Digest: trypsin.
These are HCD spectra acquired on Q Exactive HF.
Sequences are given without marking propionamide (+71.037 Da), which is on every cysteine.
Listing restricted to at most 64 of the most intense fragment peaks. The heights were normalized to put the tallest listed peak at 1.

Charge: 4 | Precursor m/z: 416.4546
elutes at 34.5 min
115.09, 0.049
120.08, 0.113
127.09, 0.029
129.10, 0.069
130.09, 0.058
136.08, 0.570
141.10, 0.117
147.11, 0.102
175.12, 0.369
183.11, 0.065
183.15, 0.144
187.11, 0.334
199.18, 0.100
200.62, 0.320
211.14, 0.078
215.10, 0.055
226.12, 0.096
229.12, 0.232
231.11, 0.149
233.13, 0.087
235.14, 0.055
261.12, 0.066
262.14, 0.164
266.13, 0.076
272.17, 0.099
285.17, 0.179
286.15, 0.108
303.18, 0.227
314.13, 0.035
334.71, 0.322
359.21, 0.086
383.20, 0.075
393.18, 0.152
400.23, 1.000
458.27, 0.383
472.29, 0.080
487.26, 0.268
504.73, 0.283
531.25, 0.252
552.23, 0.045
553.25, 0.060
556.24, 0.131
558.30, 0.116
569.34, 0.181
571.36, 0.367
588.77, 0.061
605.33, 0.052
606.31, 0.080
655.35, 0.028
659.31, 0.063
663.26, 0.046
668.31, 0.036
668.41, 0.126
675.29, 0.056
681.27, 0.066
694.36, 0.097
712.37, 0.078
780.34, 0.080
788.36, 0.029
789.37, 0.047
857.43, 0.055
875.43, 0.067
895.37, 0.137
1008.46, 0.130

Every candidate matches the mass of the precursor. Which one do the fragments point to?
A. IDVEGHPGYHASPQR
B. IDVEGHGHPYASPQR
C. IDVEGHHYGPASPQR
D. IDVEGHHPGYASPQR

C, namely IDVEGHHYGPASPQR.

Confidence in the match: 0.99
Marked peaks: 175.12 is y1, 303.18 is y2, 400.23 is y3, 200.62 is y3^2, 487.26 is y4, 558.30 is y5, 655.35 is y6, 712.37 is y7, 875.43 is y8, 668.31 is y12^2, 229.12 is b2, 788.36 is b7, 1008.46 is b9, 504.73 is b9^2, 553.25 is b10^2, 588.77 is b11^2, 286.15 is y2-NH3, 383.20 is y3-NH3, 694.36 is y7-H2O, 857.43 is y8-H2O, 659.31 is y12-H2O^2, 187.11 is DV-CO internal, 215.10 is DV internal, 226.12 is PQ internal, 136.08 is immonium Y
Probable second peptide in the scan: YPIVSPR (2+, m/z 416.24): 261.12 is b2, 272.17 is y2, 359.21 is y3, 458.27 is y4, 571.36 is y5, 668.41 is y6